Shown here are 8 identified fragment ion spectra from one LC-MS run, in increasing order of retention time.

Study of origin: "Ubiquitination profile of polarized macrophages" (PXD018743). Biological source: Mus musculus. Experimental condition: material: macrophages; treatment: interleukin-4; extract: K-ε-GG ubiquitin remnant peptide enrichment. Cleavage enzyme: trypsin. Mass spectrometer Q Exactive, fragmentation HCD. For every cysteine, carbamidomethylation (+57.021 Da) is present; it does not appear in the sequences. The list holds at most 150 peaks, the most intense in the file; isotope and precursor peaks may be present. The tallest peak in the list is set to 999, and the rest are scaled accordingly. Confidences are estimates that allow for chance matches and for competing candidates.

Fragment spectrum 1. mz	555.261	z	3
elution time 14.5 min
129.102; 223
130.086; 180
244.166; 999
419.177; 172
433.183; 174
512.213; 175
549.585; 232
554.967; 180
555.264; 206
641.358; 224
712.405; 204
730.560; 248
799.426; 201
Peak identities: 244.166: y2, 641.358: y7, 712.405: y8, 799.426: y9, 433.183: b7^2+, 512.213: b9^2+, 129.102: y1-H2O, 130.086: y1-NH3, 549.585: precursor-NH3^3+, 555.264: precursor^3+
Assignment: DSNHHHHSAPASAAPK
Match confidence: 90%
Runners-up: nothing close
Backbone bonds with an ion: 4 of 15; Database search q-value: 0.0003; Protein match: Peregrin (Brpf1, B2RRD7)

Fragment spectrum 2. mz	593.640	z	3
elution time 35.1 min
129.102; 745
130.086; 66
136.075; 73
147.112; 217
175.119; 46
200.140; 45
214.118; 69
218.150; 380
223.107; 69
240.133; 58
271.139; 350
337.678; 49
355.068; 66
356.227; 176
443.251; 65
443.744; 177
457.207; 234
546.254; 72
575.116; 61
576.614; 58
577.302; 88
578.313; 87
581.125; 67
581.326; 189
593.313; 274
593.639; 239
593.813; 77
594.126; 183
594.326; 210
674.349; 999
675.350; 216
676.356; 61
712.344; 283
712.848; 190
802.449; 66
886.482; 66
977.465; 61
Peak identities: 147.112: y1, 218.150: y2, 577.302: y5, 674.349: y6, 337.678: y6^2+, 802.449: y7, 712.344: y12^2+, 356.227: b2, 977.465: b7, 129.102: y1-H2O, 130.086: y1-NH3, 200.140: y2-H2O, 593.639: precursor^3+, 457.207: int(PPFD), 136.075: Imm-Y, 675.350: y6 M+1, 676.356: y6 M+2, 712.848: y12^2+ M+1
Assignment: LK[+114.0429]SYENQKPPFDAK
Match confidence: 90%
Runners-up: nothing close
Backbone bonds with an ion: 6 of 13; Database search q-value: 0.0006; Protein match: NADPH--cytochrome P450 reductase (Por, P37040)

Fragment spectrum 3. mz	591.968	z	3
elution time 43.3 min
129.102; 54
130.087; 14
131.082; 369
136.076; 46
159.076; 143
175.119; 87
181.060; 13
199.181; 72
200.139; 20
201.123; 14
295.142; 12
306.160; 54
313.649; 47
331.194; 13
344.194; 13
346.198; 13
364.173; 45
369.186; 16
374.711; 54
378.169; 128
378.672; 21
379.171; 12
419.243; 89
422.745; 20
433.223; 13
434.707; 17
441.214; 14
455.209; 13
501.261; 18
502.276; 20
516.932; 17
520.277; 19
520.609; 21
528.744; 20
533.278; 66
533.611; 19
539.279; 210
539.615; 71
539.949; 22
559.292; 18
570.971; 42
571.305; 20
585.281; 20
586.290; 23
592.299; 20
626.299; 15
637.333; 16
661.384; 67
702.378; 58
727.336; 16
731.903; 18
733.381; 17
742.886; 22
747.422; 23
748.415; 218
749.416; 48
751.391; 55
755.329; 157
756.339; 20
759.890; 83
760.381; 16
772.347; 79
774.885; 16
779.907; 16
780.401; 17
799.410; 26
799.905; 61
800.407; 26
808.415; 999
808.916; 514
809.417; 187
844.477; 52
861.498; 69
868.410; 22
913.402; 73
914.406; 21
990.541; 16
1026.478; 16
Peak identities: 175.119: y1, 306.160: y2, 419.243: y3, 661.384: y4, 331.194: y4^2+, 748.415: y5, 374.711: y5^2+, 861.498: y6, 990.541: y7, 702.378: y10^2+, 759.890: y11^2+, 808.415: y12^2+, 539.279: y12^3+, 159.076: b2, 913.402: b8, 1026.478: b9, 844.477: y6-NH3, 799.410: y12-H2O^2+, 799.905: y12-NH3^2+, 131.082: a2, 586.290: precursor-NH3^3+, 201.123: int(IS), 369.186: int(PDR), 755.329: int(PDRQEE), 539.615: y12^3+ M+1, 539.949: y12^3+ M+2, 749.416: y5 M+1, 756.339: int(PDRQEE) M+1, 800.407: y12-NH3^2+ M+1, 808.916: y12^2+ M+1, 809.417: y12^2+ M+2, 914.406: b8 M+1
Assignment: SAPDRQEEISK[+114.0429]LMR
Match confidence: 99%
Runners-up: nothing close
Backbone bonds with an ion: 10 of 13; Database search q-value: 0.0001

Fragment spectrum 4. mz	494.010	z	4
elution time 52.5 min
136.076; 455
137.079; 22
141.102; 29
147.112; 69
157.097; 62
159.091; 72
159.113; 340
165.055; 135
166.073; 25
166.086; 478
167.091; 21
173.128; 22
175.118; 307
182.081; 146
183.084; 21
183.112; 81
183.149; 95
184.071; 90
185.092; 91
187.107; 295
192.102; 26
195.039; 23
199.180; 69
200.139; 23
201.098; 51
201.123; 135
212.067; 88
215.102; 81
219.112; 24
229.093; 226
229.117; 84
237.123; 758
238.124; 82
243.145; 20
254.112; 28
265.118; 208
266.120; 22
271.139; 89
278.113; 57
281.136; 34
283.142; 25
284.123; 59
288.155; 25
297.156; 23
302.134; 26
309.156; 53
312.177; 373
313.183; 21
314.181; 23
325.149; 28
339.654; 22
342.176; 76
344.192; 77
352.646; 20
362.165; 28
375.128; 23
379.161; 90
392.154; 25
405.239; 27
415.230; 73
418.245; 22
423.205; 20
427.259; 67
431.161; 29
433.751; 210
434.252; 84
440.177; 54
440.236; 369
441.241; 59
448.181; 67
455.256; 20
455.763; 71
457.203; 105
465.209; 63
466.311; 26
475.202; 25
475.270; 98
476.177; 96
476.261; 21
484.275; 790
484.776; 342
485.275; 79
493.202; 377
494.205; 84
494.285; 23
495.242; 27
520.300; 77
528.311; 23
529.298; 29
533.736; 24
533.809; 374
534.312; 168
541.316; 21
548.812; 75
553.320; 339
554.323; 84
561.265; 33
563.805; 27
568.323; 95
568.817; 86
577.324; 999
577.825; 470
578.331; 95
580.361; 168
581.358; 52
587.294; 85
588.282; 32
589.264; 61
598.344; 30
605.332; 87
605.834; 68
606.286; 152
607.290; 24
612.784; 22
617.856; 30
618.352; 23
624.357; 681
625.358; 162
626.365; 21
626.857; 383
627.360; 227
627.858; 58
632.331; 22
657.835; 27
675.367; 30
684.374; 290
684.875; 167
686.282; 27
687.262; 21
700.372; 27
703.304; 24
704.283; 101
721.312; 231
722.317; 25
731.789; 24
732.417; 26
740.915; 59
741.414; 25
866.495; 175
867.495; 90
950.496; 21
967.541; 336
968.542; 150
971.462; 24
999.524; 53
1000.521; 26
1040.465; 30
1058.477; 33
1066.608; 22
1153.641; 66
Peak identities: 175.118: y1, 312.177: y2, 440.236: y3, 553.320: y4, 624.357: y5, 866.495: y6, 433.751: y6^2+, 967.541: y7, 484.275: y7^2+, 1066.608: y8, 533.809: y8^2+, 1153.641: y9, 577.324: y9^2+, 626.857: y10^2+, 418.245: y10^3+, 684.374: y11^2+, 740.915: y12^2+, 265.118: b2, 379.161: b3, 606.286: b5, 721.312: b6, 423.205: y3-NH3, 475.270: y7-H2O^2+, 568.323: y9-H2O^2+, 568.817: y9-NH3^2+, 617.856: y10-H2O^2+, 675.367: y11-H2O^2+, 476.177: b4-NH3, 588.282: b5-H2O, 589.264: b5-NH3, 703.304: b6-H2O, 704.283: b6-NH3, 237.123: a2, 159.113: int(VS-CO), 173.128: int(VT-CO), 183.112: int(VT-H2O), 187.107: int(VS), 201.098: int(NN-CO), 201.123: int(VT), 215.102: int(DV), 229.093: int(NN), 229.117: int(LD), 278.113: int(YN), 284.123: int(DVS-H2O), 288.155: int(SVT), 302.134: int(DVS), 314.181: int(K[+114.0429]A), 342.176: int(NNL), 344.192: int(TK[+114.0429]), 392.154: int(YNN), 415.230: int(TK[+114.0429]A), 457.203: int(NNLD), 528.311: int(TK[+114.0429]AL), 136.076: Imm-Y, 137.079: Imm-Y M+1, 238.124: a2 M+1, 266.120: b2 M+1, 313.183: y2 M+1, 434.252: y6^2+ M+1, 441.241: y3 M+1, 484.776: y7^2+ M+1, 485.275: y7^2+ M+2, 534.312: y8^2+ M+1, 554.323: y4 M+1, 577.825: y9^2+ M+1, 578.331: y9^2+ M+2, 607.290: b5 M+1, 618.352: y10-H2O^2+ M+1, 625.358: y5 M+1, 626.365: y5 M+2, 627.360: y10^2+ M+1, 627.858: y10^2+ M+2, 684.875: y11^2+ M+1, 722.317: b6 M+1, 741.414: y12^2+ M+1, 867.495: y6 M+1, 968.542: y7 M+1
Assignment: TYNNLDVSVTK[+114.0429]ALQHR
Match confidence: 99%
Runners-up: nothing close
Backbone bonds with an ion: 14 of 15; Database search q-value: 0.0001; Protein match: 5'-AMP-activated protein kinase subunit gamma-1 (Prkag1, O54950)

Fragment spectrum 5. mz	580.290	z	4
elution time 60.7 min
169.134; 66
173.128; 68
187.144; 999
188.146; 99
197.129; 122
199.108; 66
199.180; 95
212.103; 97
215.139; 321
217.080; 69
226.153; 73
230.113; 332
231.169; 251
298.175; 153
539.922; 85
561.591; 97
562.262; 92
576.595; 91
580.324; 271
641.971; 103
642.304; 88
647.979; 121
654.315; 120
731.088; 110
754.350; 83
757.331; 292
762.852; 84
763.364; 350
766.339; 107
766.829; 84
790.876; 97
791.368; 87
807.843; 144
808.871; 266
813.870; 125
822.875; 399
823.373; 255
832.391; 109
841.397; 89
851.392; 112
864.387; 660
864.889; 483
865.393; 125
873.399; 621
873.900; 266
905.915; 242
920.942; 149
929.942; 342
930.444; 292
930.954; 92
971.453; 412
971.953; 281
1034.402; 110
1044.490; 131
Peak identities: 231.169: y2, 1034.402: b8, 766.339: b12^2+, 822.875: b13^2+, 873.399: b14^2+, 929.942: b15^2+, 1044.490: b17^2+, 757.331: b12-H2O^2+, 813.870: b13-H2O^2+, 864.387: b14-H2O^2+, 920.942: b15-H2O^2+, 971.453: b16-H2O^2+, 187.144: int(TI-CO), 197.129: int(TI-H2O), 199.108: int(PT), 212.103: int(TQ-H2O), 215.139: int(TI), 230.113: int(TQ), 188.146: int(TI-CO) M+1, 823.373: b13^2+ M+1, 864.889: b14-H2O^2+ M+1, 865.393: b14-H2O^2+ M+2, 873.900: b14^2+ M+1, 930.444: b15^2+ M+1, 930.954: b15^2+ M+2, 971.953: b16-H2O^2+ M+1
Assignment: TM[+15.9949]DRFDDHK[+114.0429]GPTITLTQIV
Match confidence: 90%
Runners-up: nothing close
Backbone bonds with an ion: 6 of 18; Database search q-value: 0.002; Protein match: V-type proton ATPase subunit S1 (Atp6ap1, Q9R1Q9)

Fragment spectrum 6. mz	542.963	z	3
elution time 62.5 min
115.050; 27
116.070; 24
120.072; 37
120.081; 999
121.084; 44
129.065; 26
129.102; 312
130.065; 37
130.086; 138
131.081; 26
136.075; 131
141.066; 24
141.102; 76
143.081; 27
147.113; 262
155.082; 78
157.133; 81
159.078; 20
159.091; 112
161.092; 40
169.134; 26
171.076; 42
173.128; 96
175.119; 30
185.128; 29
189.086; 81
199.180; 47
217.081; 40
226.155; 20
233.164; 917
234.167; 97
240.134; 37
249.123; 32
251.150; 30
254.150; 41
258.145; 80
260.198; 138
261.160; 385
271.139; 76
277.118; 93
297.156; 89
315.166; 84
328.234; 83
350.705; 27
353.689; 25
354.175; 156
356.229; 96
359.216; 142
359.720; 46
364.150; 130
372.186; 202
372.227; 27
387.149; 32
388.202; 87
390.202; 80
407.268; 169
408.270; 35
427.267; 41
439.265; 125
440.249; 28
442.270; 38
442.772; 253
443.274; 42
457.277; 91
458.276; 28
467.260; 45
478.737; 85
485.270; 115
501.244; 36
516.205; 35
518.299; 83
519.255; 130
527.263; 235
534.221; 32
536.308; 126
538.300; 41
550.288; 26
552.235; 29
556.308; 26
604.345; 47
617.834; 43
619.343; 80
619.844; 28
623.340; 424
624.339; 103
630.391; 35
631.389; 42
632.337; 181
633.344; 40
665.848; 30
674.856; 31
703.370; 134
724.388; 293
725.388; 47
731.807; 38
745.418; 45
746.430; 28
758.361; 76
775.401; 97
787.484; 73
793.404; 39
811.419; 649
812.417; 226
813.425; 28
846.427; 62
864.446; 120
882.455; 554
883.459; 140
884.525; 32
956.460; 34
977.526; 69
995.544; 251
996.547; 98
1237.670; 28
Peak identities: 147.113: y1, 260.198: y2, 407.268: y3, 536.308: y4, 623.340: y5, 724.388: y6, 811.419: y7, 882.455: y8, 995.544: y9, 1237.670: y10, 619.343: y10^2+, 261.160: b2, 390.202: b3, 632.337: b4, 745.418: b5, 129.102: y1-H2O, 130.086: y1-NH3, 518.299: y4-H2O, 353.689: y6-H2O^2+, 793.404: y7-H2O, 864.446: y8-H2O, 977.526: y9-H2O, 674.856: y11-H2O^2+, 233.164: a2, 604.345: a4, 131.081: int(AS-CO), 141.066: int(AS-H2O), 157.133: int(IA-CO), 159.078: int(AS), 161.092: int(ST-CO), 171.076: int(ST-H2O), 185.128: int(IA), 189.086: int(ST), 217.081: int(SE), 249.123: int(FE-CO), 277.118: int(FE), 328.234: int(K[+114.0429]I-CO), 354.175: int(EK[+114.0429]-H2O), 356.229: int(K[+114.0429]I), 364.150: int(SEF), 372.186: int(EK[+114.0429]), 427.267: int(K[+114.0429]IA), 467.260: int(EK[+114.0429]I-H2O), 485.270: int(EK[+114.0429]I), 501.244: int(FEK[+114.0429]-H2O), 519.255: int(FEK[+114.0429]), 556.308: int(EK[+114.0429]IA), 120.081: Imm-F, 121.084: Imm-F M+1, 234.167: a2 M+1, 408.270: y3 M+1, 619.844: y10^2+ M+1, 624.339: y5 M+1, 633.344: b4 M+1, 725.388: y6 M+1, 812.417: y7 M+1, 813.425: y7 M+2, 883.459: y8 M+1, 996.547: y9 M+1
Assignment: LFEK[+114.0429]IASTSEFLK
Match confidence: 99%
Runners-up: nothing close
Backbone bonds with an ion: 11 of 12; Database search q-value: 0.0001; Protein match: Phosphatidylinositol 4-phosphate 3-kinase C2 domain-containing subunit alpha (Pik3c2a, Q61194)

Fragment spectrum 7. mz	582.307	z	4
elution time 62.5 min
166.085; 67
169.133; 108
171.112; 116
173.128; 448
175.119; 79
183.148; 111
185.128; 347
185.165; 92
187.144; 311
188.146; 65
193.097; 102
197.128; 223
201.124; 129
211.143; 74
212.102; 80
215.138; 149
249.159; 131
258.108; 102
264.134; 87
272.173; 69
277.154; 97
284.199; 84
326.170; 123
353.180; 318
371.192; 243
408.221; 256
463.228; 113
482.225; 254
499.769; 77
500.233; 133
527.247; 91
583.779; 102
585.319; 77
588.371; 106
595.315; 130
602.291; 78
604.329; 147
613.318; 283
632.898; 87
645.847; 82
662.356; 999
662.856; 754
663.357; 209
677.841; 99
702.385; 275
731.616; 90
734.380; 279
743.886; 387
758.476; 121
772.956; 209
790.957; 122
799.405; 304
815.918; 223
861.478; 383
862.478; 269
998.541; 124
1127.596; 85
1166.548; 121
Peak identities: 861.478: y6, 998.541: y7, 499.769: y7^2+, 662.356: y10^2+, 743.886: y11^2+, 371.192: b3, 500.233: b4, 613.318: b5, 799.405: y12-NH3^2+, 353.180: b3-H2O, 482.225: b4-H2O, 215.138: a2, 585.319: a5, 169.133: int(PV-CO), 197.128: int(PV), 258.108: int(QE), 326.170: int(PVE), 463.228: int(PVEH), 602.291: int(PDK[+114.0429]F), 662.856: y10^2+ M+1, 663.357: y10^2+ M+2, 862.478: y6 M+1
Assignment: ELQELVQYPVEHPDK[+114.0429]FLK
Match confidence: 85%
Runners-up: nothing close
Backbone bonds with an ion: 7 of 17; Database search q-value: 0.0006; Protein match: Transitional endoplasmic reticulum ATPase (Vcp, Q01853)

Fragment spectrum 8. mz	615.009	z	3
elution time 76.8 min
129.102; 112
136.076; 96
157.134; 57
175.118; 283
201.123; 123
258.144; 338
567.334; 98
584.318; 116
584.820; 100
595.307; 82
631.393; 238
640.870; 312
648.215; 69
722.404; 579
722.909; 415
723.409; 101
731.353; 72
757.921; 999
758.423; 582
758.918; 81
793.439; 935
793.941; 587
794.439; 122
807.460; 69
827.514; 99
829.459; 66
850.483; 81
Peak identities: 175.118: y1, 595.307: y4, 567.334: y9^2+, 640.870: y10^2+, 722.404: y11^2+, 757.921: y12^2+, 793.439: y13^2+, 258.144: b3, 136.076: Imm-Y, 722.909: y11^2+ M+1, 723.409: y11^2+ M+2, 758.423: y12^2+ M+1, 758.918: y12^2+ M+2, 793.941: y13^2+ M+1, 794.439: y13^2+ M+2
Assignment: SGLAAYFVLGRLPWHR
Match confidence: 90%
Runners-up: nothing close
Backbone bonds with an ion: 7 of 15; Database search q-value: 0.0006; Protein match: CKLF-like MARVEL transmembrane domain-containing protein 6 (Cmtm6, Q9CZ69)